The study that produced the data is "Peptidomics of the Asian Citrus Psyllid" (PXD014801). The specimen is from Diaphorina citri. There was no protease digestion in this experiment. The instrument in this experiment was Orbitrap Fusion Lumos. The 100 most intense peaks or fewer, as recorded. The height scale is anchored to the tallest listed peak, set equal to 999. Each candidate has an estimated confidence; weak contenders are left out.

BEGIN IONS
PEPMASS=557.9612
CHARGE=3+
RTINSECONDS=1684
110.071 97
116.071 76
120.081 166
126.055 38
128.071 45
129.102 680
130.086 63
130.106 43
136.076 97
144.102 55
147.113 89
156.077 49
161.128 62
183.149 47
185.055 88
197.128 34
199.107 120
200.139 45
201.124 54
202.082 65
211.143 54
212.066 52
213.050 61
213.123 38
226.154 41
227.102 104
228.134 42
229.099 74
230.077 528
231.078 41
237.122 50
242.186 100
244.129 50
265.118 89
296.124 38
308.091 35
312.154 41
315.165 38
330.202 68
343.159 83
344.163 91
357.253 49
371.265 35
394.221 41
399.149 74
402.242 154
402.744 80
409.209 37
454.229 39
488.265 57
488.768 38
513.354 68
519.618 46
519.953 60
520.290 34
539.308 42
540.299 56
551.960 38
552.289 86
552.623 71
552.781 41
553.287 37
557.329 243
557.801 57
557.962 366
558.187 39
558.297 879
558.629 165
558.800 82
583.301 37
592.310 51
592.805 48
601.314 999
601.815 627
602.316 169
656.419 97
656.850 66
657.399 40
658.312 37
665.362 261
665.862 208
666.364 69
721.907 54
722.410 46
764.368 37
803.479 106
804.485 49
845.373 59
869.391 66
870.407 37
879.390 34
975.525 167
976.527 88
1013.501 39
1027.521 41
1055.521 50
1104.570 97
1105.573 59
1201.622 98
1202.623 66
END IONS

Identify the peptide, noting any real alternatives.
1. DNLKPEGEFERPIK (high, 99%)

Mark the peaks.
* 147.113 = y1
* 357.253 = y3
* 513.354 = y4
* 975.525 = y8
* 488.265 = y8²⁺
* 1104.570 = y9
* 552.781 = y9²⁺
* 1201.622 = y10
* 601.314 = y10²⁺
* 665.362 = y11²⁺
* 721.907 = y12²⁺
* 519.618 = y13³⁺
* 230.077 = b2
* 343.159 = b3
* 658.312 = b11²⁺
* 129.102 = y1-H2O
* 130.086 = y1-NH3
* 242.186 = y2-H2O
* 592.310 = y10-H2O²⁺
* 656.850 = y11-NH3²⁺
* 212.066 = b2-H2O
* 213.050 = b2-NH3
* 454.229 = b4-NH3
* 202.082 = a2
* 315.165 = a3
* 551.960 = prec-H2O³⁺
* 552.289 = prec-NH3³⁺
* 557.962 = prec³⁺
* 183.149 = internal-PI-CO
* 199.107 = internal-PE-CO
* 200.139 = internal-NL-CO
* 211.143 = internal-PI
* 226.154 = internal-KP
* 227.102 = internal-PE
* 228.134 = internal-NL
* 120.081 = F immonium
* 130.106 = y1-H2O iso1
* 231.078 = b2 iso1
* 488.768 = y8²⁺ iso1
* 519.953 = y13³⁺ iso1
* 520.290 = y13³⁺ iso2
* 552.623 = prec-NH3³⁺ iso1
* 553.287 = y9²⁺ iso1
* 601.815 = y10²⁺ iso1
* 602.316 = y10²⁺ iso2
* 665.862 = y11²⁺ iso1
* 666.364 = y11²⁺ iso2
* 722.410 = y12²⁺ iso1
* 976.527 = y8 iso1
* 1105.573 = y9 iso1
* 1202.623 = y10 iso1